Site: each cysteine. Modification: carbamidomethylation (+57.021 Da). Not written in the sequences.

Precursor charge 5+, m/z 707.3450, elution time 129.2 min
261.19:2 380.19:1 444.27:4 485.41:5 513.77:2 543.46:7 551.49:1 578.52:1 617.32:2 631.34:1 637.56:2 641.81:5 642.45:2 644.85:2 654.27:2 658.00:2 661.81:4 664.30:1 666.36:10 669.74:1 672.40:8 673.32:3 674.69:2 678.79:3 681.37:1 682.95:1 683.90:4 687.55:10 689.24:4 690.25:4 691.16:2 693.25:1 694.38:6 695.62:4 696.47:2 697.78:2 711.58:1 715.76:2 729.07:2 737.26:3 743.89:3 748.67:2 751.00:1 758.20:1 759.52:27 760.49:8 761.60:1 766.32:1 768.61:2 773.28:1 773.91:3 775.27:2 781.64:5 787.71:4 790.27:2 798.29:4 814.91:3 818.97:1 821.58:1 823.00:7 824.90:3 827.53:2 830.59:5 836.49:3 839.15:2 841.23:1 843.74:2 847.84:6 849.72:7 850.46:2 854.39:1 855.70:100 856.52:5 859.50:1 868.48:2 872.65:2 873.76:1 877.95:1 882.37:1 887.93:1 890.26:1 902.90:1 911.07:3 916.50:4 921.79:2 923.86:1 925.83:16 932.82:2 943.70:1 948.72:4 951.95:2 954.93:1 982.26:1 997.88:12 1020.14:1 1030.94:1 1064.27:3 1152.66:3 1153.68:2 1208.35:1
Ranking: {"LFVGGLNFNTDEQALEDHFSSFGPISEVVVVK plus a calcium ion in place of two protons (+37.947 Da), site not determined": "40%", "something unlisted": "60%"}
What each peak is:
y8-NH3 or b23+++	855.70
y7	759.52
y19+++	687.55
y7 M+1	760.49
y6	672.40
y5	543.46
y4	444.27
y6 M+1	673.32
y8	872.65
y8 M+1	873.76

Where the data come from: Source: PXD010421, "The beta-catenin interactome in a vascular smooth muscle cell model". Source organism: Rattus norvegicus. Sample details: strain: A10 (ATCC CRL-1476); material: aortic vascular smooth muscle cells; medium: high glucose DMEM with 10% fetal bovine serum; treatment: rabbit serum control pull-down; extract: immunoprecipitate eluate. Digest: trypsin. Tandem mass spectra were obtained on LTQ Orbitrap Elite by means of CID fragmentation. Fragment tolerance: 0.5 m/z.